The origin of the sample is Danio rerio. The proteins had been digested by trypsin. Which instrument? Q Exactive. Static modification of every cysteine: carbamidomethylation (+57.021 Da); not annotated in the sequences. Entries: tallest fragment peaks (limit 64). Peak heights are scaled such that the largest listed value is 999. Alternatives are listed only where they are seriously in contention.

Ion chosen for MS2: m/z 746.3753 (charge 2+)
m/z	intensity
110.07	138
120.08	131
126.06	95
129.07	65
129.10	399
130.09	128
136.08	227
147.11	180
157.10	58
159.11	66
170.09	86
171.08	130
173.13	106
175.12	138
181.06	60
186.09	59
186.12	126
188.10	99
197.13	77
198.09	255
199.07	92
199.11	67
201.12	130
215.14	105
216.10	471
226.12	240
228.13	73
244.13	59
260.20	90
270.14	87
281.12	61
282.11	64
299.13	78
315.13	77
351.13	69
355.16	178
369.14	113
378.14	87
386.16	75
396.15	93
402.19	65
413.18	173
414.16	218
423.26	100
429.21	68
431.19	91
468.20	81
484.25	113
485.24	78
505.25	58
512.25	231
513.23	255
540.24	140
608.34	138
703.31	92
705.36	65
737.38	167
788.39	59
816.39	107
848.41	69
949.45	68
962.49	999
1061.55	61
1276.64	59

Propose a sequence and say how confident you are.
1. QSTNVPQEGQYLK	0.99

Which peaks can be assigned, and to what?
[(147.11, "y1"), (260.20, "y2"), (423.26, "y3"), (608.34, "y5"), (737.38, "y6"), (962.49, "y8"), (1061.55, "y9"), (1276.64, "y11"), (216.10, "b2"), (431.19, "b4"), (129.10, "y1-18"), (130.09, "y1-17"), (848.41, "y7-17"), (198.09, "b2-18"), (199.07, "b2-17"), (299.13, "b3-18"), (413.18, "b4-18"), (414.16, "b4-17"), (512.25, "b5-18"), (513.23, "b5-17"), (188.10, "a2"), (186.09, "internal-GQ"), (197.13, "internal-VP"), (226.12, "internal-PQ"), (315.13, "internal-QEG"), (355.16, "internal-PQE"), (402.19, "internal-STNV"), (540.24, "internal-PQEGQ"), (703.31, "internal-PQEGQY"), (136.08, "imm Y")]